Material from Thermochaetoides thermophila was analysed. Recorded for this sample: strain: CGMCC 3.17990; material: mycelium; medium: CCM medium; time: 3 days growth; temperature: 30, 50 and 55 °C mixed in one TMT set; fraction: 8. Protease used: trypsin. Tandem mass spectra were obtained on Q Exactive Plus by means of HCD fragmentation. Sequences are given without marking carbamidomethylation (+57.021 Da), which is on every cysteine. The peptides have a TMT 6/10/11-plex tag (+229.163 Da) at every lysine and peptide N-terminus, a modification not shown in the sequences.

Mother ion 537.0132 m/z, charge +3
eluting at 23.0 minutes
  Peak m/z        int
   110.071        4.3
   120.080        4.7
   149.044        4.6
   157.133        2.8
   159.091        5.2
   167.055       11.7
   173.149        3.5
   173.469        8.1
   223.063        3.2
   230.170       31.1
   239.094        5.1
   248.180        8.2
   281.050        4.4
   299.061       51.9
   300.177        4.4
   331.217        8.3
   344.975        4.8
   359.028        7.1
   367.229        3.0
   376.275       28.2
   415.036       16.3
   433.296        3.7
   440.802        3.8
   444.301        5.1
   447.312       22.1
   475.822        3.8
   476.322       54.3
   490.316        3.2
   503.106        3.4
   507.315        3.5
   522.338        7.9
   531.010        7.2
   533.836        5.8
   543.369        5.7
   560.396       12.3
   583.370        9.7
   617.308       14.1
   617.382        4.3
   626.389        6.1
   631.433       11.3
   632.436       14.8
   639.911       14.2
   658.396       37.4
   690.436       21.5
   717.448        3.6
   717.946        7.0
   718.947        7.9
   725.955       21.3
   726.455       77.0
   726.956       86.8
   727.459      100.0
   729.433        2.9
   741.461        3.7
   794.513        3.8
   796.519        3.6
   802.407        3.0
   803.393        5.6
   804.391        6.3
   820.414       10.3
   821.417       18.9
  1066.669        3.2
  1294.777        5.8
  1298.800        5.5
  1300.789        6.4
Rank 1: TLVDAFKK
Match confidence: secure, 99%
Runners-up: none found
Molecular formula: C67[13C]12H132N13[15N]3O18; Calculated mass: 1608.0219 Da; Share of listed intensity explained: 26%; Cleavages seen: 6 of 7; Source protein: Mmc1 C-terminal domain-containing protein (CTHT_0065250, G0SG69); Organism: Chaetomium thermophilum; Neutral mass: 1608.018 Da
Identified fragments:
* 120.080 = immonium F
* 230.170 = tag ion
* 331.217 = b1
* 376.275 = y1
* 440.802 = y3++
* 444.301 = b2
* 476.322 = y4++
* 531.010 = precursor-H2O+++
* 533.836 = y5++
* 543.369 = b3
* 583.370 = y6++
* 617.382 = b7++
* 639.911 = y7++
* 658.396 = b4
* 729.433 = b5
* 1066.669 = y5